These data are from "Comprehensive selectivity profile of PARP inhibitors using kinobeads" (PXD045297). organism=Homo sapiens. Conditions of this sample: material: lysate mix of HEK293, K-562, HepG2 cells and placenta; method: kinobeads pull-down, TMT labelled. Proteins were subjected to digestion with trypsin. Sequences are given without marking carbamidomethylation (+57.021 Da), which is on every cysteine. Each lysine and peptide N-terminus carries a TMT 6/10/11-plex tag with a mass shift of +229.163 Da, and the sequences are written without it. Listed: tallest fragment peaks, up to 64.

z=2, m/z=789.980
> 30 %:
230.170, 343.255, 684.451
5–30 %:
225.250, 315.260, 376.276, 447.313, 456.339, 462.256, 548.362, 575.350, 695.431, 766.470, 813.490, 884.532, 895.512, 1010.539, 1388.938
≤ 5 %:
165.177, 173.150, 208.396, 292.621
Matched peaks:
* 376.276 = y1 +K
* 447.313 = y2 +A
* 548.362 = y3 +T
* 695.431 = y4 +F
* 766.470 = y5 +A
* 895.512 = y6 +E
* 1010.539 = y7 +D
* 343.255 = b1 +I
* 456.339 = b2 +L
* 684.451 = b4 +LD
* 813.490 = b5 +E
* 884.532 = b6 +A
* 315.260 = a1
* 230.170 = cleaved tag
Call: ILLDEAFTAK
Assignment confidence: very high
Competing matches: none found
Molecular formula: C68[13C]8H125N13[15N]2O20 | Monoisotopic mass: 1577.9434 Da | Share of listed intensity explained: 88% | Bond coverage: 9 of 9 | Protein match: Interleukin-1 receptor-associated kinase 4 (IRAK4, Q9NWZ3) | Organism: Homo sapiens | Observed mass: 1577.945 Da